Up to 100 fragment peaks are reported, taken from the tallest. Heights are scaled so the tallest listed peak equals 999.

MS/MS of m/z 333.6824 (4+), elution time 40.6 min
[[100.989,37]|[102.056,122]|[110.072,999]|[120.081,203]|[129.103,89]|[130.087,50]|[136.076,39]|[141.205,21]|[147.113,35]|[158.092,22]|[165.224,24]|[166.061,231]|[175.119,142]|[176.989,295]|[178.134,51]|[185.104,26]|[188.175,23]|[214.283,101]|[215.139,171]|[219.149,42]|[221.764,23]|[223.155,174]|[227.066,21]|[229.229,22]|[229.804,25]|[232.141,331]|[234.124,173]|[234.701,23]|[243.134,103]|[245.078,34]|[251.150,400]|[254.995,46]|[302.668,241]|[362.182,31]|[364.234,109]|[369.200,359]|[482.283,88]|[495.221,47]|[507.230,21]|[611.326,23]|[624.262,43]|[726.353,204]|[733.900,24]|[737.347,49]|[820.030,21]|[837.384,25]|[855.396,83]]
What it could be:
1. LLHLEDELHGR	0.95
Modifications: none
Chemical formula: C58H94N18O18
Calculated monoisotopic mass: 1330.6993 Da
Precursor error: +0.9 ppm
Share of listed intensity explained: 64%
Backbone bonds with an ion: 8 of 10
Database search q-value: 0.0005
Observed mass: 1330.700 Da
Residues the ladder does not order: L1-H3
Assignments: {"y1": 175.119, "y2": 232.141, "y3": 369.200, "y3^2+": 185.104, "y4": 482.283, "y5": 611.326, "y6": 726.353, "y7": 855.396, "b3": 364.234, "y1-NH3": 158.092, "y7-H2O": 837.384, "int. LE-CO": 215.139, "int. LH-CO": 223.155, "int. ED-H2O": 227.066, "int. LE": 243.134, "int. ED": 245.078, "int. LH": 251.150, "int. HLED": 495.221, "immonium E": 102.056, "immonium H": 110.072}

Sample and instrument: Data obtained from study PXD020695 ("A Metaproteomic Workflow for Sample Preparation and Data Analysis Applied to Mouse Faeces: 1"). Recorded for this sample: organism: mouse gut metagenome; material: faeces. Protease: trypsin. Mass spectrometer: Q Exactive HF. Fragmentation method: HCD.